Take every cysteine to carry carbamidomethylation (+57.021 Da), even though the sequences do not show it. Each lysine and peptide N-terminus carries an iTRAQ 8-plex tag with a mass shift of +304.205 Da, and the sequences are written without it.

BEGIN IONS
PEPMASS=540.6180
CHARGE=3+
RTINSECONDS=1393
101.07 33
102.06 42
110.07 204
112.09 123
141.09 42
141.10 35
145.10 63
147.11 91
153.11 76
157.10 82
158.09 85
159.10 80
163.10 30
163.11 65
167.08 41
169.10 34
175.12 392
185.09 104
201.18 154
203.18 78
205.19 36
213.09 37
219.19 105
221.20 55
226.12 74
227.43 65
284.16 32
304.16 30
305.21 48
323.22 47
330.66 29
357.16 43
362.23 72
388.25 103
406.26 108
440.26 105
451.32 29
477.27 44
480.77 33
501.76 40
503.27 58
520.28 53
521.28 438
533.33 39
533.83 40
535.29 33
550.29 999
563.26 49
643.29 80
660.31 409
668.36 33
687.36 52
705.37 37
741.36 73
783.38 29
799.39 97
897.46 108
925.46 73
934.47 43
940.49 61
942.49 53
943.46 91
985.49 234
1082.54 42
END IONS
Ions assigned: {"y1": 175.12, "y2": 304.16, "y4": 563.26, "y5": 660.31, "y5++": 330.66, "y8++": 501.76, "y9++": 550.29, "b1": 406.26, "b2": 521.28, "b4": 705.37, "b6++": 480.77, "y1-NH3": 158.09, "y5-NH3": 643.29, "y6-NH3": 799.39, "y7-H2O": 897.46, "y8-NH3": 985.49, "y9-NH3": 1082.54, "b2-H2O": 503.27, "b4-H2O": 687.36, "internal-PS-CO": 157.10, "internal-PS-H2O": 167.08, "internal-PS": 185.09, "internal-DP": 213.09, "internal-PSV": 284.16, "internal-PSVR": 440.26, "immonium Q": 101.07, "immonium E": 102.06, "immonium R-NH3": 112.09, "cleaved tag": 305.21}
Peptide call: TDPSVRPMQER - 0.99
Formula: C60[13C]7H114N21[15N]O22S
Calculated monoisotopic mass: 1618.8404 Da
Error: -5.1 ppm
Bond coverage: 8 of 10
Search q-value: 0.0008
Observed mass: 1618.832 Da
Order not fixed by the main ion series: V5-R6, M8-Q9

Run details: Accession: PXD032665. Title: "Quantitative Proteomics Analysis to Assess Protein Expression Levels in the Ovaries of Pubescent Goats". Sample from Capra hircus. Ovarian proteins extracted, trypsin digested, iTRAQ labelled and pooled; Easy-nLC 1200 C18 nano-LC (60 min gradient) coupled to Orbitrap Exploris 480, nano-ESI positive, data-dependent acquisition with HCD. Experimental condition: strain: Anhui white goat; material: ovary; itraq mix: prepubertal and pubertal ovaries. Proteins were digested with trypsin.